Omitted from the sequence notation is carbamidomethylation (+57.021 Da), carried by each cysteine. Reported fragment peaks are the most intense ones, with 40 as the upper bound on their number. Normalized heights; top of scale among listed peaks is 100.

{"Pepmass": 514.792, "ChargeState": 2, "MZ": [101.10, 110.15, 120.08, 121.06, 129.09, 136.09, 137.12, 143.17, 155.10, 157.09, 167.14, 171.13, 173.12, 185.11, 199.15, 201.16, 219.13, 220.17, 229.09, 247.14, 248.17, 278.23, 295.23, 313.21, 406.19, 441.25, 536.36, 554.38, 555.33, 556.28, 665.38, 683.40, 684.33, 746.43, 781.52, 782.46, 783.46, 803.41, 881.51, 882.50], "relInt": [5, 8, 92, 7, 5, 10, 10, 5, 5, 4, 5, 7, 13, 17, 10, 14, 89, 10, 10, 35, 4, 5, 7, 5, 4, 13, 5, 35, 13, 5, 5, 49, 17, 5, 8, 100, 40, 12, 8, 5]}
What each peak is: 185.11 (y1); 313.21 (y2); 441.25 (y3); 554.38 (y4); 683.40 (y5); 782.46 (y6); 881.51 (y7); 247.14 (b2); 167.14 (y1-H2O); 295.23 (y2-H2O); 536.36 (y4-H2O); 665.38 (y5-H2O); 229.09 (b2-H2O); 219.13 (a2); 555.33 (y4 13C); 684.33 (y5 13C); 783.46 (y6 13C); 882.50 (y7 13C)
Call: FVVELQQR[Label:13C(6)15N(4)]
Est. probability: 0.99
Modifications: a heavy SILAC label on R8 | Monoisotopic mass: 1027.5690 Da | From protein: Mitotic spindle assembly checkpoint protein MAD1 (MAD1L1, Q9Y6D9) | Species: Homo sapiens

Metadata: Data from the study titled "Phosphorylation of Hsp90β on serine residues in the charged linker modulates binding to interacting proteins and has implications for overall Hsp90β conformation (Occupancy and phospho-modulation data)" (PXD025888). Material from Homo sapiens was analysed. Spectra from Orbitrap Fusion. Fragment tolerance: 0.5 m/z.